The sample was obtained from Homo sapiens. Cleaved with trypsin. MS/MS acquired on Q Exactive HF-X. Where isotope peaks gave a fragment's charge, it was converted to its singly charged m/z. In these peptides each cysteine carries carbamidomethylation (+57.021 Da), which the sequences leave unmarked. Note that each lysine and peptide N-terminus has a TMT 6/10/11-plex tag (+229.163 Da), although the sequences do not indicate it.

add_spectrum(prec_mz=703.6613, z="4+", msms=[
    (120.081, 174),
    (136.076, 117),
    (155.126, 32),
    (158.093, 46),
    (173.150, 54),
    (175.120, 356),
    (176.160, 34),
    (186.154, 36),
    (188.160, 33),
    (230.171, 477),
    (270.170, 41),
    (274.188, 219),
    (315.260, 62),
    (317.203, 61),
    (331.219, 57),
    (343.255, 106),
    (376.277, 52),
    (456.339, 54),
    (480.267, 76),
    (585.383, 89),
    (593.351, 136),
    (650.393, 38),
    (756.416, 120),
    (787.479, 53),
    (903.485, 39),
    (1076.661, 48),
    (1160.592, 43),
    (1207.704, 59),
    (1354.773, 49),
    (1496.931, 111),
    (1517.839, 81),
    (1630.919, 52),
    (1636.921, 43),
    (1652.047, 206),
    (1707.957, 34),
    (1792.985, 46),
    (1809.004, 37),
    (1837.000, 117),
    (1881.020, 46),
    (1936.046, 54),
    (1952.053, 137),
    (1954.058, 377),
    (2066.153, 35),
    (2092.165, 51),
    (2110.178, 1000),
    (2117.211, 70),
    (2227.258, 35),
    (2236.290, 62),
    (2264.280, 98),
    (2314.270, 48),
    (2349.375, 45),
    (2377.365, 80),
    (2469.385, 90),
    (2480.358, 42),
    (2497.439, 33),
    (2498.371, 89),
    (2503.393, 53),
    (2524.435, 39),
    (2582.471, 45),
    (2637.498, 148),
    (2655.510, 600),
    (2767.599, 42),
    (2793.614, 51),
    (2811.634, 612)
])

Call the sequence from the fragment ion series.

In neutral form, the 4+ precursor at m/z 703.6613 has a mass of 2810.616 Da.

Start at 19.018 (water plus a proton) and follow the y series from the C-terminus:
y1 175.120: +156.102 = R
y ion 1652.047: +1476.927 = a gap, left open
y ion 2227.258: +575.211 = a gap, left open
y ion 2469.385: +242.127 = a gap that fits E + L/I (order open)
From the end of the y ladder to the whole peptide (MH+): 342.24 = L/I with the terminal +229.16

b ions: N-terminus first, starting mass one proton (1.007):
b1 343.255: +342.248 = L/I with the terminal +229.16
b2 456.339: +113.084 = L/I
b3 585.383: +129.044 = E
b5 787.479: +202.096 = a gap that fits A + M, or T + T (order open)
b ion 1160.592: +373.113 = a gap, left open
b ion 1517.839: +357.247 = K(+229.16)
b ion 2117.211: +599.372 = a gap, left open
b ion 2264.280: +147.069 = F
b ion 2377.365: +113.085 = L/I
b ion 2524.435: +147.070 = F
Interval from the last b ion to the full peptide (MH+ less H2O): 269.18 = a gap that fits L/I + R (order open)

Across the two ladders, b 2524.435 to the complement of y 175.120: 113.08 = L/I

Sequence with mass gaps: LLE<202.096><373.113>K<599.372>FLFLR. Each L may be isoleucine.

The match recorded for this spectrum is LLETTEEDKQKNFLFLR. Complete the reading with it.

Gap 202.096 -> TT (202.095)
Gap 373.113 -> EED (373.112)
Gap 599.372 -> QK[+229.1629]N (599.359)
Whole peptide: calculated 2810.615 Da, measured 2810.616.

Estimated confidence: firm
Assigned peaks:
175.120 → y(1)
1652.047 → y(9)
2227.258 → y(14)
2469.385 → y(16)
343.255 → b(1)
456.339 → b(2)
585.383 → b(3)
787.479 → b(5)
1160.592 → b(8)
1517.839 → b(9)
2117.211 → b(12)
2264.280 → b(13)
2377.365 → b(14)
2524.435 → b(15)
2637.498 → b(16)
158.093 → y(1)-NH3
315.260 → a(1)
2236.290 → a(13)
2349.375 → a(14)
2811.634 → prec
120.081 → imm(F)
230.171 → cleaved tag